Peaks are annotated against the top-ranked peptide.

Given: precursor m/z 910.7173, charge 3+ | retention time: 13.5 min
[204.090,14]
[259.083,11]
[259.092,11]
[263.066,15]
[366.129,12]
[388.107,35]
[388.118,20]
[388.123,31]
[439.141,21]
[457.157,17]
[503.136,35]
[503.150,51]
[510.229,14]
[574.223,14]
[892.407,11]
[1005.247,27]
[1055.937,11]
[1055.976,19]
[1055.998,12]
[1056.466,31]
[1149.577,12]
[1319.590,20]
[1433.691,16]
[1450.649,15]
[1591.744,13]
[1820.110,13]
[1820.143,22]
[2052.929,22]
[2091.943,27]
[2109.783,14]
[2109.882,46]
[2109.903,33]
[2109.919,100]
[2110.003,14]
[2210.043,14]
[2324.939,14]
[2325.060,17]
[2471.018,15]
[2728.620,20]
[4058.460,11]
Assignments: b_2 259.092; b_3-H2O 388.118; b_4-CH4SO 457.157; b_4-H2O 503.150; y_8 892.407; y_19++ 1055.976; y_19++ isotope 1056.466; y_10 1149.577; y_13-NH3 1433.691; y_13 1450.649; y_20 2210.043; y_21 2325.060
Best hit: EEM[Oxidation]DVGTDEEEETAKESTAEKDEL (90%)
Modifications: oxidation on M3 | Formula: C108H172N26O54S | Theoretical neutral mass: 2729.1233 Da | Precursor error: +2.5 ppm | Bond coverage: 7 of 23 | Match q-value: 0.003 | Protein match: Endoplasmin (HSP90B1, P14625) | Protein positions: 780-803 | Organism: Homo sapiens | Order not fixed by the main ion series: G6-E11, E12-A14, K15-E16, S17-L24

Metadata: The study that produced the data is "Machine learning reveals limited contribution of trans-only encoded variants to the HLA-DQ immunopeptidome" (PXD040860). The sample is from Homo sapiens. Sample conditions: run type: fraction series; strain: IHW09023; material: HLA-homozygous B lymphoblastoid cells; medium: RPMI with 15% fetal bovine serum and sodium pyruvate; extract: HLA-DQ-bound peptides (SPVL3 antibody affinity eluate); fraction: RP-HPLC fraction 19. Protease digestion: not performed. Mass spectrometer used: TripleTOF 5600.